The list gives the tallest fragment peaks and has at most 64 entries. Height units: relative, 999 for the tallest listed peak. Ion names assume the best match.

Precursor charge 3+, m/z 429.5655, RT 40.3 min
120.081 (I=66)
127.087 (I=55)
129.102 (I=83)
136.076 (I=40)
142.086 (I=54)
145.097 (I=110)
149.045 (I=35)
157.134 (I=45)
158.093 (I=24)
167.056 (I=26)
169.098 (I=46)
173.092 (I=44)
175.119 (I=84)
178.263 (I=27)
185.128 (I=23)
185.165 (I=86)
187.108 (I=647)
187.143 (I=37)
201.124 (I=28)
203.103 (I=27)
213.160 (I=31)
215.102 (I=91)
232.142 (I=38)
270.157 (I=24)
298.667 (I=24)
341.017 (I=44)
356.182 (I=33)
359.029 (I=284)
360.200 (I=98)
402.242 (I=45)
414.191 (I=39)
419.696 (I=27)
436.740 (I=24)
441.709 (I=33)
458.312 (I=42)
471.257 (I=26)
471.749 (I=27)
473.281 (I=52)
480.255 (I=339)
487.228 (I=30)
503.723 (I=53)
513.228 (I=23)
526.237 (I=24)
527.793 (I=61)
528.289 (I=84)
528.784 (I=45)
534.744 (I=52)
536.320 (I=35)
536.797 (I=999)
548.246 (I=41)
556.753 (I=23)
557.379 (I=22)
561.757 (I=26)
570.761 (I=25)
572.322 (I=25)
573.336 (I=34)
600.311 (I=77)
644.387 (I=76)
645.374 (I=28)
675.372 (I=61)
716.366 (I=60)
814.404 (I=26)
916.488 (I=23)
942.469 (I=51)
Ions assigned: 536.797 y_9 2+ | 187.108 a_2 | 480.255 y_8 2+ | 360.200 y_3 | 215.102 b_2 | 185.165 internal VI-CO | 175.119 y_1 | 528.289 y_9-NH3 2+ | 527.793 y_9-H2O 2+ | 716.366 y_6 | 473.281 y_4 | 942.469 y_8-NH3 | 232.142 y_2 | 213.160 internal VI | 487.228 internal SRNE | 201.124 internal IS | 471.749 y_8-NH3 2+ | 471.257 y_8-H2O 2+ | 814.404 b_7 | 158.093 y_1-NH3 | 436.740 y_7 2+
Likeliest peptide: DVISRNEIQGR (0.99)
Precursor mass error: +0.6 ppm | Backbone bonds with an ion: 8 of 10 | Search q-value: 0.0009 | Order taken from the database: D1-V2, N6-E7

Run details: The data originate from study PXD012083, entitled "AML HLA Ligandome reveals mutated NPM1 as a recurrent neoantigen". Derived from Homo sapiens. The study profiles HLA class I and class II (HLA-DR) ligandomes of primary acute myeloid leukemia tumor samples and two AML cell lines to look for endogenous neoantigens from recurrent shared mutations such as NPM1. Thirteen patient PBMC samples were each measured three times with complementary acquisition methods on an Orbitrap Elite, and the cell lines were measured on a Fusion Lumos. Keep in mind that nobody digested this sample with a protease before measuring it. MS/MS fragmentation: HCD.